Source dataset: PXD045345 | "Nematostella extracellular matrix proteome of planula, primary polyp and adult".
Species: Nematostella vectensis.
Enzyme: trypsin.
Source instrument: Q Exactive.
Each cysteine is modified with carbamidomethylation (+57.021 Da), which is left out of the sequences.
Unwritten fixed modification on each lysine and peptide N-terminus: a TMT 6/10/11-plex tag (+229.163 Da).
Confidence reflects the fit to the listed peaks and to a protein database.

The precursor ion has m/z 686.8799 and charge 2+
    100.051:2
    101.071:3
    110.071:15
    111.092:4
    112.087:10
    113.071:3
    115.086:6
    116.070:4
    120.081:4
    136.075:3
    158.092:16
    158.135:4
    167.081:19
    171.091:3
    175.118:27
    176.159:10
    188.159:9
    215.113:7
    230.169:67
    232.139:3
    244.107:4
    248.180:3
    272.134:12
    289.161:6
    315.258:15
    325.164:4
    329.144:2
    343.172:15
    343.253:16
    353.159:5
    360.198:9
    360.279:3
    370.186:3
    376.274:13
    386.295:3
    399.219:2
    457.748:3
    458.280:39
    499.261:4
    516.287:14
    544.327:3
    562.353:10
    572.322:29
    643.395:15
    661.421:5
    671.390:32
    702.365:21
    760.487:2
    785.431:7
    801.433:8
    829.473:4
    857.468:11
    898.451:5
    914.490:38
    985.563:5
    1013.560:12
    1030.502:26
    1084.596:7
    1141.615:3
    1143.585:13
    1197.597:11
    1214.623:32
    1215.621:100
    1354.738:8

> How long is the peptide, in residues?
Its length is 11 residues.

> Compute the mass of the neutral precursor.
Using (m/z − 1.00728) × 2, the mass is 1371.745 Da.

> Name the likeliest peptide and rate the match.
LDNVWGVAGGR (confidence 0.99)

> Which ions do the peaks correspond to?
- 112.087: imm(R-NH3)
- 158.092: y(1)-NH3
- 175.118: y(1)
- 215.113: y(2)-NH3
- 230.169: whole tag
- 232.139: y(2)
- 244.107: internal WG
- 272.134: y(3)-NH3
- 289.161: y(3)
- 315.258: a(1)
- 329.144: internal DNV
- 343.172: y(4)-NH3
- 343.253: b(1)
- 360.198: y(4)
- 458.280: b(2)
- 499.261: y(6)-NH3
- 516.287: y(6)
- 544.327: a(3)
- 572.322: b(3)
- 643.395: a(4)
- 671.390: b(4)
- 702.365: y(7)
- 801.433: y(8)
- 829.473: a(5)
- 857.468: b(5)
- 898.451: y(9)-NH3
- 914.490: b(6)
- 985.563: a(7)
- 1013.560: b(7)
- 1030.502: y(10)
- 1084.596: b(8)
- 1141.615: b(9)

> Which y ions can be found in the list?
y1, y2, y3, y4, y6, y7, y8 and y10.

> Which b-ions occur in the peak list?
b1, b2, b3, b4, b5, b6, b7, b8 and b9.

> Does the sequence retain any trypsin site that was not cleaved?
None.

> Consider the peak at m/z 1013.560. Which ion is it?
m/z 1013.560 is labelled b(7), which refers to the first 7 residues (LDNVWGV), charge 1+.